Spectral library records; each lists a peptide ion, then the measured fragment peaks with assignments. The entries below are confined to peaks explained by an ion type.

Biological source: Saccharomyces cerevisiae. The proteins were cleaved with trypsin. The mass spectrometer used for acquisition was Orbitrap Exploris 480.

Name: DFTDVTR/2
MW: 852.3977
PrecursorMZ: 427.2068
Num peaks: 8
120.081 68 immonium F
175.120 13 y1
235.107 100 a2
263.104 12 b2
276.167 9 y2
375.236 45 y3
490.264 33 y4
591.310 80 y5
Match probability: 99%